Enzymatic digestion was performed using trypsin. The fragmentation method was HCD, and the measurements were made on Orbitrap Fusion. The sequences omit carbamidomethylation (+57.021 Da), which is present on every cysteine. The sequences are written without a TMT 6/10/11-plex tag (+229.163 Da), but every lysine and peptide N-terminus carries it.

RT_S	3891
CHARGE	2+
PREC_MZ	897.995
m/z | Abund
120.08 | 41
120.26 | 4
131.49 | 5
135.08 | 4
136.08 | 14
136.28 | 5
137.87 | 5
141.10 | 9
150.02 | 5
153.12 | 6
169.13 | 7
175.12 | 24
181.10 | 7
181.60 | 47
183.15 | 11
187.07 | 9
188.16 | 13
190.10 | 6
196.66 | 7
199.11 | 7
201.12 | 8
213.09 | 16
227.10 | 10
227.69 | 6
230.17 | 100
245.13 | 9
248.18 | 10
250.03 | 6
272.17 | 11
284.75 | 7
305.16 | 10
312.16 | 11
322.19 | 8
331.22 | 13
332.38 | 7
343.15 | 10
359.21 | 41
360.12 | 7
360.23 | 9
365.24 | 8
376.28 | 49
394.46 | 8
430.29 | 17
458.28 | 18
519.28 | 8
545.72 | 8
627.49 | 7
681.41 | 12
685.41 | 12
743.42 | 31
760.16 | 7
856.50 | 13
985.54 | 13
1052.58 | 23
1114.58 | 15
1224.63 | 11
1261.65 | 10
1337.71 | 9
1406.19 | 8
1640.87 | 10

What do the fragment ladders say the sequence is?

The precursor ion (m/z 897.995, charge 2+) has a neutral mass of 1793.975 Da.

With water plus a proton (19.018) as the starting point, the y ladder from the C-terminus reads:
y1 175.12: +156.10 = R
y2 322.19: +147.07 = F
y 681.41: +359.22 = a stretch of undetermined residues
y 1052.58: +371.17 = a stretch of undetermined residues
y 1224.63: +172.05 = a gap, perhaps D + G
y 1337.71: +113.08 = L/I
The last y ion falls 457.27 short of MH+, which corresponds to a gap, perhaps D + L/I, or E + V, or M + P, after taking off the terminal +229.16

b ladder (N-terminus first), start = proton (1.007):
b1 359.21: +358.20 = E with the terminal +229.16
b2 458.28: +99.07 = V
b 743.42: +285.14 = a gap, perhaps E + R, or V + W
b 856.50: +113.08 = L/I
b 985.54: +129.04 = E
b 1114.58: +129.04 = E
b 1261.65: +147.07 = F

From b 1261.65, y 322.19 and the neutral mass: 212.15 = a gap, perhaps L/I + V

These singly charged ions give only part of the sequence: EVL(172.05 Da)LEEF(212.15 Da)FR. L is written for L/I.

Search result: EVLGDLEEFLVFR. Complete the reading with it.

- GD: calculated 172.048, observed 172.05
- LV: calculated 212.152, observed 212.15
Total: 1793.977 Da calculated, 1793.975 Da from the precursor.

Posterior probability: 99%
Peak annotations: 120.08 immonium F | 175.12 y1 | 230.17 whole tag | 305.16 y2-NH3 | 322.19 y2 | 331.22 a1 | 359.21 b1 | 360.23 internal-FLV | 430.29 a2 | 458.28 b2 | 681.41 y5 | 743.42 b5 | 856.50 b6 | 985.54 b7 | 1052.58 y8 | 1114.58 b8 | 1224.63 y10 | 1261.65 b9 | 1337.71 y11